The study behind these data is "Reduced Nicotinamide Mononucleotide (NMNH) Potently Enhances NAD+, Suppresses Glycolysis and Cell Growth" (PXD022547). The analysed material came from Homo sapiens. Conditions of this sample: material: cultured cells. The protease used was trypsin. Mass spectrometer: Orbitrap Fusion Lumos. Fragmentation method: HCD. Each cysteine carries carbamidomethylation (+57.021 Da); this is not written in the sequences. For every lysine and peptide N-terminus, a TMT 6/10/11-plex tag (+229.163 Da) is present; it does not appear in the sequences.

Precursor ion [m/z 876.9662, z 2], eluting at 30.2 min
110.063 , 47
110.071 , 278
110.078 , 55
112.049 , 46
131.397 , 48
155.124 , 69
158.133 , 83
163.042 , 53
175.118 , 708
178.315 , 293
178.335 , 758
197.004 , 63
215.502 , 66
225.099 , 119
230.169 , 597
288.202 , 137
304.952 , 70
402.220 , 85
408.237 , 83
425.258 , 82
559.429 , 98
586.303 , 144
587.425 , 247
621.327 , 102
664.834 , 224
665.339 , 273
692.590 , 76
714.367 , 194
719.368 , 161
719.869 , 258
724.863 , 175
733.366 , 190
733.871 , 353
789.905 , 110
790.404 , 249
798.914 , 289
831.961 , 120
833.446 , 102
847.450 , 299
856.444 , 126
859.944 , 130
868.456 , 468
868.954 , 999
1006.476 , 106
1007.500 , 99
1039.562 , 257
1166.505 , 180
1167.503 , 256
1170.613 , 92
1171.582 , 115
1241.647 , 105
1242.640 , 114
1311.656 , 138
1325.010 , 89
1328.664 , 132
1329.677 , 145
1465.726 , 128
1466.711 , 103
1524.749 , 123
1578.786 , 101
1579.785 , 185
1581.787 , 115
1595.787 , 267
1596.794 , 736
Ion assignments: {"175.118": "y1", "288.202": "y2", "425.258": "y3", "714.367": "y6", "1006.476": "y8", "1166.505": "y9", "587.425": "b1", "1039.562": "b4", "1170.613": "b5", "1241.647": "b6", "621.327": "b6(2+)", "1328.664": "b7", "664.834": "b7(2+)", "1465.726": "b8", "733.366": "b8(2+)", "1578.786": "b9", "789.905": "b9(2+)", "408.237": "y3-NH3", "1311.656": "b7-NH3", "724.863": "b8-NH3(2+)", "559.429": "a1", "868.456": "parent-NH3(2+)", "110.071": "H immonium", "230.169": "tag ion", "665.339": "b7(2+) iso1", "1167.503": "y9 iso1", "1242.640": "b6 iso1", "1329.677": "b7 iso1", "1579.785": "b9 iso1"}
Likeliest peptide: KCYEMASHLR
Assignment confidence: confident
Molecular formula: C70[13C]8H127N19[15N]2O20S2; Precursor mass error: -2.2 ppm; From protein: Profilin-1 (PFN1, P07737); Location: 127-136; Species: Homo sapiens; Order taken from the database: Y3-E4